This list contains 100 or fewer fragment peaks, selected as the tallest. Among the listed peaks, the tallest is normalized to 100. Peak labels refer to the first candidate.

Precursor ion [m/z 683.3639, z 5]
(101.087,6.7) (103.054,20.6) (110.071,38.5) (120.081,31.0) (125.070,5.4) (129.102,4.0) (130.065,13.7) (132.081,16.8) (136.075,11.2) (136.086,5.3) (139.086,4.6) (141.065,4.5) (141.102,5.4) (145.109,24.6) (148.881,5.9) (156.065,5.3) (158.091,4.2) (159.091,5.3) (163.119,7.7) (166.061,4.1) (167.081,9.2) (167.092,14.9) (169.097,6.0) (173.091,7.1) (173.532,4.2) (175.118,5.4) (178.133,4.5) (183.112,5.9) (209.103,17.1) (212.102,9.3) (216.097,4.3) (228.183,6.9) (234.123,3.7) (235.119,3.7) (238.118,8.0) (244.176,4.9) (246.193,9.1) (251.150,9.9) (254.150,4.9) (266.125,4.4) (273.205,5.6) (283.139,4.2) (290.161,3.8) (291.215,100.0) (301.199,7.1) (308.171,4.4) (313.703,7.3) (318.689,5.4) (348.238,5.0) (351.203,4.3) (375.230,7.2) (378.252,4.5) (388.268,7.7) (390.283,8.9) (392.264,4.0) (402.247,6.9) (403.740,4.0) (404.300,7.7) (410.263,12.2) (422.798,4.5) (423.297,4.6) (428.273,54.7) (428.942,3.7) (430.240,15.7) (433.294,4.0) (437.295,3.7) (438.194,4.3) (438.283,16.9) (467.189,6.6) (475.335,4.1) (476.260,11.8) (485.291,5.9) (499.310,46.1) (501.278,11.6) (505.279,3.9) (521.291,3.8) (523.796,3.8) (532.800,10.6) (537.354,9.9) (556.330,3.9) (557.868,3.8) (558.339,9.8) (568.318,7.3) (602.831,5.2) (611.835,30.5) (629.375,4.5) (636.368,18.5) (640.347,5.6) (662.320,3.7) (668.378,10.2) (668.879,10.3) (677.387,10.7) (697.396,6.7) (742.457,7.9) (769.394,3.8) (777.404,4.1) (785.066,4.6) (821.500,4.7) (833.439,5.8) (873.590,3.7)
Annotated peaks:
y1 +K[+144.1021]: 291.215
y2 +H: 428.273
y3 +A: 499.310
y4 +H: 636.368
y4++: 318.689
y5++ +L: 375.230
y7++ +SD: 476.260
y8++ +L: 532.800
y9++ +A: 568.318
y10++ +S: 611.835
b1 +[+144.1021]-K: 273.205
b4 +VAD: 558.339
b5 +A: 629.375
b6 +L: 742.457
b12++: 668.378
y2-H2O: 410.263
y8-H2O++: 523.796
y10-H2O++: 602.831
internal PNA: 283.139
internal VAH: 308.171
internal HVDD: 467.189
H immonium: 110.071
tag ion: 145.109
b12++ iso1: 668.879
Peptide: [+144.1021]-KVADALTNAVAHVDDMPNALSALSDLHAHK[+144.1021] [more likely than not]
Neutral mass: 3411.783 Da

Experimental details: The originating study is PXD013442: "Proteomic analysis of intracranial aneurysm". Sample source (organism): Homo sapiens. Experimental condition: material: brain vessel tissue; groups in itraq mix: control and three intracranial aneurysm subgroups (pooled). Enzyme: trypsin. Instrument: LTQ Orbitrap; fragmentation: HCD.